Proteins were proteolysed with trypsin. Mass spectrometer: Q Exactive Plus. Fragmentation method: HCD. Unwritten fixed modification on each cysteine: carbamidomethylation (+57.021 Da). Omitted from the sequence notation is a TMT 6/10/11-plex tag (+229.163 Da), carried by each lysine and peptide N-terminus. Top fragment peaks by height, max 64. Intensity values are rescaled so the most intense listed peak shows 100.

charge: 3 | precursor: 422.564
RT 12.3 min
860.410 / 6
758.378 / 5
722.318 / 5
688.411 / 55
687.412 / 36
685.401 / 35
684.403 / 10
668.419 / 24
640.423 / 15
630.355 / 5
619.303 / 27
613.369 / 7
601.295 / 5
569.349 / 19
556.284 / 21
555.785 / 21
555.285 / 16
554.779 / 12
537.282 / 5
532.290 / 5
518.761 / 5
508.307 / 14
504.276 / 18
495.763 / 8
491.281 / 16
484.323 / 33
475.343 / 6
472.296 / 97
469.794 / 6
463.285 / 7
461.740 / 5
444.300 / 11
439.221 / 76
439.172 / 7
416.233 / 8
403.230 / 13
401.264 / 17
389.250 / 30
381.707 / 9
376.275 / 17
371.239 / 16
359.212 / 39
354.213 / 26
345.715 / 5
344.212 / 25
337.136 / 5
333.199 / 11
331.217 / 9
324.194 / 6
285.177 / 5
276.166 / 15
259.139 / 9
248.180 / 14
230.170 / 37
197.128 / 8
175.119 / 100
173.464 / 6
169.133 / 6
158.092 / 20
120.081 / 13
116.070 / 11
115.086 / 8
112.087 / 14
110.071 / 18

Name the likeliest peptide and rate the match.
#1 NFRDDITR (secure)

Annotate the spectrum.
{"y1": 175.119, "b5^2": 439.221, "intact tag": 230.170, "y3": 389.250, "y5": 619.303, "b1": 344.212, "y1-17": 158.092, "y4": 504.276, "b2": 491.281, "y3-18": 371.239, "y2": 276.166, "imm. R-17": 112.087, "imm. F": 120.081, "b4^2": 381.707, "y2-17": 259.139, "b6^2": 495.763, "a2": 463.285, "b5-17": 860.410, "b3^2": 324.194, "b7-18^2": 537.282, "y7^2": 461.740, "b3-17": 630.355, "y6-17": 758.378, "y5-18": 601.295}

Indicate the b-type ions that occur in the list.
b1, b2, b3, b4, b5 and b6.

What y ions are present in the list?
y1, y2, y3, y4, y5 and y7.

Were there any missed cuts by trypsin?
Yes, 1: after R3.